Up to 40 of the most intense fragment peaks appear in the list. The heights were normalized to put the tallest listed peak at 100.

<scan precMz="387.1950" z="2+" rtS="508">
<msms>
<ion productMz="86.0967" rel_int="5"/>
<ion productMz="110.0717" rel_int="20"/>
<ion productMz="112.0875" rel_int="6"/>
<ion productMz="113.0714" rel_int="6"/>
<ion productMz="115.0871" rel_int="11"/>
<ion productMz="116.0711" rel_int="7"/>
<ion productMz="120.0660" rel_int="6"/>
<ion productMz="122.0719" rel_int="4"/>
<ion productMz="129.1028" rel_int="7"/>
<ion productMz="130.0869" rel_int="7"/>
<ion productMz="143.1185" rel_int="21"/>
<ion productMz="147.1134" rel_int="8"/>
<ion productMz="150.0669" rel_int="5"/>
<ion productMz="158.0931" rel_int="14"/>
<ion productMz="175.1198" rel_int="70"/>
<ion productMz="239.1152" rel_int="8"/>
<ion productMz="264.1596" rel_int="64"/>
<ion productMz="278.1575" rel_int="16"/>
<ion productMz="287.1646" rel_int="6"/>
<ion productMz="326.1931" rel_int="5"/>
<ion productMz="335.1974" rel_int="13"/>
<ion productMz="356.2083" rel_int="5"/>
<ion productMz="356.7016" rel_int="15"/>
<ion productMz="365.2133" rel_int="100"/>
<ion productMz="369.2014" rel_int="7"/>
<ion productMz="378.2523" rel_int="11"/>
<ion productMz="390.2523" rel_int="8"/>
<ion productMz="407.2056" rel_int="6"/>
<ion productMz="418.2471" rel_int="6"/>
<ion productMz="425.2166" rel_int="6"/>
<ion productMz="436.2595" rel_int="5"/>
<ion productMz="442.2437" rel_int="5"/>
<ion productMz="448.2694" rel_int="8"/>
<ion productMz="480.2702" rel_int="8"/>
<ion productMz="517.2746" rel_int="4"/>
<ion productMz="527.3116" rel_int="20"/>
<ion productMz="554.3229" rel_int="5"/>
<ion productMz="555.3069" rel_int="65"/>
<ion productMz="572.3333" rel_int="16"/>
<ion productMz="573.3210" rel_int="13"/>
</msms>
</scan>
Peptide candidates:
* HTSVQTT 45%
* another sequence or form 55%
Fragment annotation: 110.0717 = imm(H), 239.1152 = b2, 120.0660 = y1, 425.2166 = b4, 407.2056 = b4-H2O

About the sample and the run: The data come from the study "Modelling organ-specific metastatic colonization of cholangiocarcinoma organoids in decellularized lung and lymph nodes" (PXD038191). Source organism: Homo sapiens. Conditions of this sample: material: decellularized lung tissue. The protein sample was treated with trypsin for digestion. Instrument: Orbitrap Fusion Lumos, HCD.